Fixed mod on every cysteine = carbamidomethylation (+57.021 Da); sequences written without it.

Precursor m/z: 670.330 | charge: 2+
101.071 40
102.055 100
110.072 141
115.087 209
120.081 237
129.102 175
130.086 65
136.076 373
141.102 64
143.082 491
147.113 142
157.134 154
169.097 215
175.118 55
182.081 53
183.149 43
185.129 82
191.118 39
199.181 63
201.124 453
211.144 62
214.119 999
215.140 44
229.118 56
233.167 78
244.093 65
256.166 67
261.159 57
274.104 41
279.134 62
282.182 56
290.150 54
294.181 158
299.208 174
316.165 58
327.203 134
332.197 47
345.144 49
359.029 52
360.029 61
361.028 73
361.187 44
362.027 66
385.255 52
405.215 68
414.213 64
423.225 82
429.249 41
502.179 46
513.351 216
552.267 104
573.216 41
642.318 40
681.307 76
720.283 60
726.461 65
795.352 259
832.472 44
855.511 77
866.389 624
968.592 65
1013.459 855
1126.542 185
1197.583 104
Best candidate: AAALFANEEEFK (very high, 99%)
Modified residues: none; Chemical formula: C61H90N14O20; Precursor neutral mass: 1338.645 Da; Order taken from the database: none
Annotation:
101.071 40 ?
102.055 100 E immonium
110.072 141 ?
115.087 209 a2
120.081 237 F immonium
129.102 175 y1-H2O
130.086 65 y1-NH3
136.076 373 ?
141.102 64 ?
143.082 491 b2
147.113 142 y1
157.134 154 int(AL-CO)
169.097 215 ?
175.118 55 ?
182.081 53 ?
183.149 43 ?
185.129 82 int(AL)
191.118 39 ?
199.181 63 ?
201.124 453 ?
211.144 62 ?
214.119 999 b3
215.140 44 ?
229.118 56 ?
233.167 78 int(LF-CO)
244.093 65 int(NE)
256.166 67 int(AAL)
261.159 57 int(LF)
274.104 41 ?
279.134 62 ?
282.182 56 ?
290.150 54 ?
294.181 158 y2
299.208 174 a4
316.165 58 ?
327.203 134 b4
332.197 47 int(ALF)
345.144 49 ?
359.029 52 ?
360.029 61 ?
361.028 73 ?
361.187 44 ?
362.027 66 ?
385.255 52 ?
405.215 68 y3-H2O
414.213 64 ?
423.225 82 y3
429.249 41 ?
502.179 46 int(NEEE)
513.351 216 ?
552.267 104 y4
573.216 41 ?
642.318 40 ?
681.307 76 y5
720.283 60 ?
726.461 65 ?
795.352 259 y6
832.472 44 ?
855.511 77 ?
866.389 624 y7
968.592 65 ?
1013.459 855 y8
1126.542 185 y9
1197.583 104 y10

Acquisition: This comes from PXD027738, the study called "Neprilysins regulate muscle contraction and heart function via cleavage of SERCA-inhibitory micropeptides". Sample source (organism): Drosophila melanogaster. Experimental condition: material: third instar larvae; genotype: mef2-Gal4 > UAS-Nep4A::roGFP (muscle overexpression of GFP-tagged Nep4); treatment: bait: Nep4A::roGFP; extract: anti-GFP pull-down, on-bead tryptic digest. Enzyme used for proteolysis: trypsin. Instrument for these spectra: Q Exactive.